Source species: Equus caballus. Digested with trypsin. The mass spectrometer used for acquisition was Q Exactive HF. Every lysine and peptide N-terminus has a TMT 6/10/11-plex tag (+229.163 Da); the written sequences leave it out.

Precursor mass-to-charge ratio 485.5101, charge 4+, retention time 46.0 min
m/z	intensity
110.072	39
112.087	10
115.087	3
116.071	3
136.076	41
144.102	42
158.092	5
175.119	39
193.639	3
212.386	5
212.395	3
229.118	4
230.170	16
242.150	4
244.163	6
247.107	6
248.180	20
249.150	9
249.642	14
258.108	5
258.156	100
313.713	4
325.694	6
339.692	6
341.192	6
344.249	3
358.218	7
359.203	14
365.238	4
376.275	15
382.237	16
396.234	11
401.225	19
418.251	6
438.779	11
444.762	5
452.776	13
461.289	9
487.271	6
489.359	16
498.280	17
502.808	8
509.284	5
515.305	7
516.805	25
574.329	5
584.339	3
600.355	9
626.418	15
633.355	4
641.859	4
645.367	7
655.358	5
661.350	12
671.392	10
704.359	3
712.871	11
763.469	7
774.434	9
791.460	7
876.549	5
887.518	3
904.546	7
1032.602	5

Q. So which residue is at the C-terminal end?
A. Arginine, R.

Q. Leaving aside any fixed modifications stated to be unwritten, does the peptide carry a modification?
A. No reportable modification.

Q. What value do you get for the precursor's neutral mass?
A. The neutral mass is 1938.011 Da, from (m/z − 1.00728) × 4.

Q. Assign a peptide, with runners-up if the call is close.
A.
#1 REYLLQYNDPSRR	99%

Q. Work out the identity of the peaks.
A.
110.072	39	n/a
112.087	10	R-NH3 immonium
115.087	3	n/a
116.071	3	n/a
136.076	41	Y immonium
144.102	42	n/a
158.092	5	y1-NH3+
175.119	39	y1+
193.639	3	b1++
212.386	5	n/a
212.395	3	n/a
229.118	4	n/a
230.170	16	cleaved tag
242.150	4	internal LQ
244.163	6	n/a
247.107	6	n/a
248.180	20	n/a
249.150	9	n/a
249.642	14	n/a
258.108	5	n/a
258.156	100	n/a
313.713	4	n/a
325.694	6	n/a
339.692	6	b3++
341.192	6	internal PSR
344.249	3	n/a
358.218	7	n/a
359.203	14	n/a
365.238	4	n/a
376.275	15	n/a
382.237	16	n/a
396.234	11	b4++
401.225	19	y3-NH3+
418.251	6	y3+
438.779	11	n/a
444.762	5	n/a
452.776	13	b5++
461.289	9	n/a
487.271	6	n/a
489.359	16	n/a
498.280	17	n/a
502.808	8	n/a
509.284	5	n/a
515.305	7	n/a
516.805	25	b6++
574.329	5	n/a
584.339	3	n/a
600.355	9	n/a
626.418	15	n/a
633.355	4	n/a
641.859	4	n/a
645.367	7	n/a
655.358	5	b8++
661.350	12	b3-NH3+
671.392	10	n/a
704.359	3	b9-NH3++
712.871	11	b9++
763.469	7	a4+
774.434	9	b4-NH3+
791.460	7	b4+
876.549	5	a5+
887.518	3	b5-NH3+
904.546	7	b5+
1032.602	5	b6+

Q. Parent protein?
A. NADH dehydrogenase [ubiquinone] 1 beta subcomplex subunit 4 (NDUFB4, A0A5F5Q3R4), residues 45 to 57.

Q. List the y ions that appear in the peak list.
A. y1 and y3.

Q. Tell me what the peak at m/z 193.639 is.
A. The signal at m/z 193.639 corresponds to b1++, namely the first residue (R), charge 2+.

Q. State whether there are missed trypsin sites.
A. Missed cleavages: 2; C-terminal to R1 and R12.